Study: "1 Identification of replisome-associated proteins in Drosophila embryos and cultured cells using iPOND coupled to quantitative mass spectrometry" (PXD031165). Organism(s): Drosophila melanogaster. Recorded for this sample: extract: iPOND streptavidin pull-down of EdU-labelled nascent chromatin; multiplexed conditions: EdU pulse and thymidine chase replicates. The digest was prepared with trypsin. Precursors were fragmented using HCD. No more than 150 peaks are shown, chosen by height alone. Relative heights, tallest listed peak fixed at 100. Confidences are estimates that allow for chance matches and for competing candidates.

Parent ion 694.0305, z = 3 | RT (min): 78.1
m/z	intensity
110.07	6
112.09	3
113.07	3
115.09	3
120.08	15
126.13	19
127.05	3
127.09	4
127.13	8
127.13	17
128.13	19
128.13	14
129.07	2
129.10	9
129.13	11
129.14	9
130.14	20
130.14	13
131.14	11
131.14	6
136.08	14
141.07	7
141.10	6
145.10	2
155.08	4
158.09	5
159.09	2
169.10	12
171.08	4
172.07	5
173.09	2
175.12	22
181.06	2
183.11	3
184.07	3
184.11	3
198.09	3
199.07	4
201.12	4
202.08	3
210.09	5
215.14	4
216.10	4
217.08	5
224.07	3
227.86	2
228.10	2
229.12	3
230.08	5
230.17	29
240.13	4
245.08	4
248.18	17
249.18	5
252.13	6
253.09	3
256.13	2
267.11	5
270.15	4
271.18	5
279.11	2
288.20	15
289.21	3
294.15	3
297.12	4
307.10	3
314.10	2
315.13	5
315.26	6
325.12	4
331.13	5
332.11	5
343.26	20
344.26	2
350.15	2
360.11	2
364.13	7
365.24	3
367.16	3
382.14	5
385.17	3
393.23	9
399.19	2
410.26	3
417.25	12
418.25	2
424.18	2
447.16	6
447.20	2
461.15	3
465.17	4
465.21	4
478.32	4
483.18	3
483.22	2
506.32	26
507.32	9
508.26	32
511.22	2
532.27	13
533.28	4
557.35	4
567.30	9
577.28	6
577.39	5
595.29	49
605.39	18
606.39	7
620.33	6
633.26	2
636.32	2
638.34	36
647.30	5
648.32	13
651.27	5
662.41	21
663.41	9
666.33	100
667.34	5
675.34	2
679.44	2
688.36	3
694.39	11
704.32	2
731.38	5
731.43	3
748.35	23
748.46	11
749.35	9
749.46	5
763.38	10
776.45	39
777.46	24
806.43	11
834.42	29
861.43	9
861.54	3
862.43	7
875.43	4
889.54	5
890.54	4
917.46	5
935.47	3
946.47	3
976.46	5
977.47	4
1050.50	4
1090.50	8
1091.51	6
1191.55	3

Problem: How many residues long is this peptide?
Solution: Residues: 16.

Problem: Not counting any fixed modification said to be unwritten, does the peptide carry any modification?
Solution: Yes. The peptide carries the following: a TMT 6/10/11-plex tag on the N-terminus.

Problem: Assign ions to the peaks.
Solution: 175.12 y1, 288.20 y2, 417.25 y3, 532.27 y4, 647.30 y5, 748.35 y6, 861.43 y7, 976.46 y8, 1090.50 y9, 1191.55 y10, 343.26 b1, 506.32 b2, 605.39 b3, 662.41 b4, 776.45 b5, 889.54 b6, 158.09 y1-NH3, 271.18 y2-NH3, 315.26 a1, 478.32 a2, 577.39 a3, 748.46 a5, 861.54 a6, 314.10 TDD-H2O internal, 331.13 TND internal, 332.11 TDD internal, 360.11 DDE internal, 461.15 TDDE internal, 112.09 immonium R-NH3, 136.08 immonium Y, 230.17 tag ion, 126.13 reporter ion, 127.13 reporter ion, 127.13 reporter ion, 128.13 reporter ion, 128.13 reporter ion, 129.13 reporter ion, 129.14 reporter ion, 130.14 reporter ion, 130.14 reporter ion, 131.14 reporter ion, 131.14 reporter ion, 289.21 y2 M+1, 344.26 b1 M+1, 418.25 y3 M+1, 507.32 b2 M+1, 533.28 y4 M+1, 606.39 b3 M+1, 663.41 b4 M+1, 749.35 y6 M+1, 749.46 a5 M+1, 777.46 b5 M+1, 862.43 y7 M+1, 890.54 b6 M+1, 977.47 y8 M+1, 1091.51 y9 M+1

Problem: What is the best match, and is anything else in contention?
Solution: [+229.1629]-LYVGNLTNDITDDELR
Estimated confidence: confident, 99%